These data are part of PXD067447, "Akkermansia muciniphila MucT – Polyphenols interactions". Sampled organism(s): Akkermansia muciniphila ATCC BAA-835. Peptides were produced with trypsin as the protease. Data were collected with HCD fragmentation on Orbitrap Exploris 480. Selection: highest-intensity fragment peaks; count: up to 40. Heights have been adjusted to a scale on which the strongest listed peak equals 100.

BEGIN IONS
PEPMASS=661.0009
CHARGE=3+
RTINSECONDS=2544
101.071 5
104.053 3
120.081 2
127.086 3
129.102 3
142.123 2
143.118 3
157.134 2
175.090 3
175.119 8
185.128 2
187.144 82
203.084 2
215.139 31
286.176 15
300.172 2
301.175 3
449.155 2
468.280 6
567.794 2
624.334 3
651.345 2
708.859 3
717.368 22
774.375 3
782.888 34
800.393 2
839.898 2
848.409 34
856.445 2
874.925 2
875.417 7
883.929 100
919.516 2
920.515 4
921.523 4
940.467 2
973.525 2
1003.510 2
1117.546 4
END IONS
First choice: TLAMMDAINFYIEHRR
Est. probability: 0.99
Error: +5.0 ppm
Share of listed intensity explained: 92%
Bond coverage: 9 of 15
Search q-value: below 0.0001
Protein match: DNA topoisomerase (ATP-hydrolyzing) (Amuc_1286, B2URM6)
Protein positions: 340-355
Matched peaks: imm. M at 104.053 | imm. F at 120.081 | int(LA-CO) at 157.134 | int(AM-CO) at 175.090 | y1 at 175.119 | int(LA) at 185.128 | a2 at 187.144 | int(AM) at 203.084 | b2 at 215.139 | b3 at 286.176 | int(AMMD) at 449.155 | y3 at 468.280 | y8^2 at 567.794 | y9^2 at 624.334 | y10-NH3^2 at 651.345 | y11-NH3^2 at 708.859 | y11^2 at 717.368 | y12-NH3^2 at 774.375 | y12^2 at 782.888 | y13-NH3^2 at 839.898 | y13^2 at 848.409 | y6-NH3 at 856.445 | y14-H2O^2 at 874.925 | y14-NH3^2 at 875.417 | y14^2 at 883.929 | y15^2 at 940.467 | y7-NH3 at 1003.510 | y8-NH3 at 1117.546